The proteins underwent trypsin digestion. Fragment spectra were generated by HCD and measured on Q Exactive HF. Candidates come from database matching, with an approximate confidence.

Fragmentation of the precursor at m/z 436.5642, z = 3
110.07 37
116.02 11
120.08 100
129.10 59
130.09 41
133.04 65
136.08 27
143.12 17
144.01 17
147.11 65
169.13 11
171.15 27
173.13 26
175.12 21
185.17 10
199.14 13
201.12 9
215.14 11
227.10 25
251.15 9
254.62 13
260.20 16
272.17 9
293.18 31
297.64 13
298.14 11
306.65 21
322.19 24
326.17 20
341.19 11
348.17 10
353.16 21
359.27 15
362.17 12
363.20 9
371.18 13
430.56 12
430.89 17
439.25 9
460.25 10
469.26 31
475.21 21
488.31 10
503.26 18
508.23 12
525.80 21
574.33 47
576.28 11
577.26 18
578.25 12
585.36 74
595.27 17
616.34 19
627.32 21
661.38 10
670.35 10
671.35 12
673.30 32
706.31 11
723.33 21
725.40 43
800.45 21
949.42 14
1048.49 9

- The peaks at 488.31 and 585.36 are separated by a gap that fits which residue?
  A residue mass of 97.05, that of proline (P), matches the observed gap of 97.05.

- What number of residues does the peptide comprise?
  Residues: 11.

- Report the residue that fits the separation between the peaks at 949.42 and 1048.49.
  With a residue mass of 99.07, valine (V) matches the gap of 99.07.

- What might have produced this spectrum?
  C(cam)PLHSQPEVIK (prob. 0.99)

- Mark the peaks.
  - H immonium, 110.07
- y1-H2O, 129.10
- y1-NH3, 130.09
- a1, 133.04
- y1, 147.11
- int(PE), 227.10
- int(LH), 251.15
- b4²⁺, 254.62
- y2, 260.20
- y5²⁺, 293.18
- b5²⁺, 298.14
- int(PEV), 326.17
- b3-H2O, 353.16
- y3, 359.27
- b6²⁺, 362.17
- b3, 371.18
- precursor-H2O³⁺, 430.56
- precursor-NH3³⁺, 430.89
- int(PEVI), 439.25
- y8-H2O²⁺, 460.25
- y8²⁺, 469.26
- b8²⁺, 475.21
- y4, 488.31
- b4, 508.23
- y9²⁺, 525.80
- y10²⁺, 574.33
- b5-H2O, 577.26
- y5, 585.36
- b5, 595.27
- b6-NH3, 706.31
- b6, 723.33
- y7, 800.45
- b8, 949.42
- b9, 1048.49

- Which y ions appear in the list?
  y1, y2, y3, y4, y5, y7, y8, y9 and y10.

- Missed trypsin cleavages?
  No missed sites.